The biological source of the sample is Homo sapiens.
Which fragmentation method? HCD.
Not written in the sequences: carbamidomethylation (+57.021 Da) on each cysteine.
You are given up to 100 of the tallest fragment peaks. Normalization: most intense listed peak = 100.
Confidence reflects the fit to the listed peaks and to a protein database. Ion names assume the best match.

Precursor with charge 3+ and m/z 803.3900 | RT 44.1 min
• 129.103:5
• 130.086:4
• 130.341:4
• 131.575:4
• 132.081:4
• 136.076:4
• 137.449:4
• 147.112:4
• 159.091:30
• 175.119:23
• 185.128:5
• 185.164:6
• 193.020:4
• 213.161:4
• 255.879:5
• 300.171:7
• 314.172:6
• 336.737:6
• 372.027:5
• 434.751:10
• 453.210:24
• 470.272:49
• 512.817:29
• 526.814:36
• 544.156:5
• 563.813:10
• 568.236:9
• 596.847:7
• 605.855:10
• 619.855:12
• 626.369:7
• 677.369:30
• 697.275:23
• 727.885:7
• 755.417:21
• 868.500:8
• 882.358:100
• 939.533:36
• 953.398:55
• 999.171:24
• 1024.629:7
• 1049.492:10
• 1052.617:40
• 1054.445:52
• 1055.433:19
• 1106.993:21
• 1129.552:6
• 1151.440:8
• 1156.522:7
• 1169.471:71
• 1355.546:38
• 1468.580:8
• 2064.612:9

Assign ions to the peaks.
136.076 immonium Y; 159.091 immonium W; 175.119 y1+; 185.128 internal-LA; 300.171 internal-LW; 314.172 b6++; 453.210 y3+; 568.236 y4+; 697.275 y5+; 882.358 y7+; 953.398 y8+; 1054.445 y9+; 1169.471 y10+; 1355.546 y11+

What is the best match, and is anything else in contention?
VDGKQVELALWDTAGQEDYDR
Reliability: fairly high, 90%
Close rivals: n/a

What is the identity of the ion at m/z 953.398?
That peak, m/z 953.398, is y8+: the last 8 residues (AGQEDYDR), charge 1+.

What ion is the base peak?
You are looking at y7+ at m/z 882.358, which corresponds to the last 7 residues (GQEDYDR), charge 1+.

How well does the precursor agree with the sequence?
A theoretical m/z of 803.3837 puts the error at +7.9 ppm.